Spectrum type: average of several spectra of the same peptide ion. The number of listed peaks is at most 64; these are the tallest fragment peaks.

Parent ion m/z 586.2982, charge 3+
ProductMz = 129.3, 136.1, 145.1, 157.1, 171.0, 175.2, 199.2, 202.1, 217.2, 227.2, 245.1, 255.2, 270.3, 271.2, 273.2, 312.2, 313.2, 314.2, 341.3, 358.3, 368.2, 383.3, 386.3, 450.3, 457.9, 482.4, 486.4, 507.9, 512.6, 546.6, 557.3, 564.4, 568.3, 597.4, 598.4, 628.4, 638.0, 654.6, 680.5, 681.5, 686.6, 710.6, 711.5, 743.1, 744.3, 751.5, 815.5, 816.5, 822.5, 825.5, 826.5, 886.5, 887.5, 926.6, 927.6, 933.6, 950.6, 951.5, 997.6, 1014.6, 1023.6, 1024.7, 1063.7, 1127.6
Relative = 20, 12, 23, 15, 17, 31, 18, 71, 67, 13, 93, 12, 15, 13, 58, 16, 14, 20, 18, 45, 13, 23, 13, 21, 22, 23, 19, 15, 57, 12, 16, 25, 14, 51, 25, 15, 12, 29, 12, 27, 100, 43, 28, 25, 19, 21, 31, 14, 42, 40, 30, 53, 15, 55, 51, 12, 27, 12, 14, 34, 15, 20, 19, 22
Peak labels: 145.1 = b2; 175.2 = y1; 202.1 = b3; 255.2 = b4-H2O; 273.2 = b4; 312.2 = y2; 368.2 = b5-H2O; 383.3 = y3; 386.3 = b5; 482.4 = y4; 564.4 = y10^2; 597.4 = y5; 598.4 = y5 M+1; 638.0 = y11^2; 686.6 = y12^2; 743.1 = y13^2; 815.5 = y7; 816.5 = y7 M+1; 886.5 = y8; 887.5 = y8 M+1; 1014.6 = y9; 1127.6 = y10
Assignment: SGGALPFLQAAM(+15.99)DVAHR [99%]
PTMs: oxidation on M12
Molecular formula: C76H121N23O23S
Intensity explained: 39%

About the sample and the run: Species of origin: Zea mays. The spectra were recorded with HCD fragmentation. Low-resolution MS/MS; allow 0.5 m/z on fragment masses.